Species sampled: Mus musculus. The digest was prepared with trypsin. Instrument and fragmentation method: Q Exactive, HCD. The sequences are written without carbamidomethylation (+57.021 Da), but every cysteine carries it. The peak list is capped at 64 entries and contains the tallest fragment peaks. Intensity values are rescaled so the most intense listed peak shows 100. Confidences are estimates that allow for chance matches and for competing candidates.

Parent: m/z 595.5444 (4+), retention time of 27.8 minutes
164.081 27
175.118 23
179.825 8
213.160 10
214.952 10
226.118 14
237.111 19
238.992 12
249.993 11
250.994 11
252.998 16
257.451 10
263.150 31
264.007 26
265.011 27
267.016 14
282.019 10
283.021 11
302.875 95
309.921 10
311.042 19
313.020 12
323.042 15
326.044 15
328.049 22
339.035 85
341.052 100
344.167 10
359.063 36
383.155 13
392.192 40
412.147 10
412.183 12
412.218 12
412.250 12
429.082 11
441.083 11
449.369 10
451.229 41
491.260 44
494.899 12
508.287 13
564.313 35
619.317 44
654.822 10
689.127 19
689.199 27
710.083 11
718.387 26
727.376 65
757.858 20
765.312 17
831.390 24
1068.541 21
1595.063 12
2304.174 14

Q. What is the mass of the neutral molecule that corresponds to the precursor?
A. The value is 2378.148 Da, the product of (m/z − 1.00728) and 4.

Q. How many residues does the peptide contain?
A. Length: 20 residues.

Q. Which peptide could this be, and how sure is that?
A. [Delta:H(2)C(2)]-HVEVQVFGDHHGNAVYLFER (very likely)

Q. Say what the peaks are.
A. 727.376 [y5+], 619.317 [b5+], 491.260 [b4+], 451.229 [y3+], 392.192 [b3+], 564.313 [y4+], 263.150 [b2+], 164.081 [b1+], 718.387 [b6+], 831.390 [y14++], 175.118 [y1+], 1068.541 [y9+], 757.858 [y13++], 226.118 [y3++], 494.899 [b13+++]

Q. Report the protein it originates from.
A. Methylcrotonoyl-CoA carboxylase subunit alpha, mitochondrial (Mccc1, Q99MR8), residues 251 to 270.

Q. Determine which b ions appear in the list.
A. b1, b2, b3, b4, b5, b6 and b13.